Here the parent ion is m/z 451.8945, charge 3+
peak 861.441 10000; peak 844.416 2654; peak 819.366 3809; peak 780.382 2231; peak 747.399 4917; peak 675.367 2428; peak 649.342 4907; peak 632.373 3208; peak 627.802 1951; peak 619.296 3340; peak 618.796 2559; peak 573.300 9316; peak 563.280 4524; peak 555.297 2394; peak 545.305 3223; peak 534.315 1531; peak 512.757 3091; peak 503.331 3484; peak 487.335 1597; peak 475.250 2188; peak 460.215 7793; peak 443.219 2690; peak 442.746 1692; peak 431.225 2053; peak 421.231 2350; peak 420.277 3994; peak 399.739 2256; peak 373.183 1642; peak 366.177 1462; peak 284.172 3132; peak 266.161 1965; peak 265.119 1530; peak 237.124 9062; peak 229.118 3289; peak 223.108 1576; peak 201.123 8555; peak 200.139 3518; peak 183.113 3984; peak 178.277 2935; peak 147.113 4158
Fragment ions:
y1	147.113
y4	503.331
y5	632.373
y6	747.399
y7	861.441
y7 2+	431.225
y8 2+	512.757
y9 2+	563.280
y10 2+	627.802
b2	229.118
y3-NH3 2+	200.139
y7-NH3	844.416
y10-H2O 2+	618.796
a2	201.123
int TY-CO	237.124
int TY	265.119
int ESR	373.183
y10-H2O 2+ M+1	619.296
Match: VETYNDESRIK, 99%
Mods: none; Chemical formula: C57H92N16O22; Backbone bonds with an ion: 8 of 10; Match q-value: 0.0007; From protein: Replication protein A 70 kDa DNA-binding subunit (RPA1, P27694); Precursor neutral mass: 1352.662 Da; Residues the ladder does not order: S8-I10

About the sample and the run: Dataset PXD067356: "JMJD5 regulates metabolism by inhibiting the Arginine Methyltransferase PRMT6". Species listed for the study: Homo sapiens and Mus musculus. Sample conditions: genotype: JMJD5 wild type. The proteins were cleaved with trypsin. Run on Orbitrap Fusion Lumos, fragmented with HCD.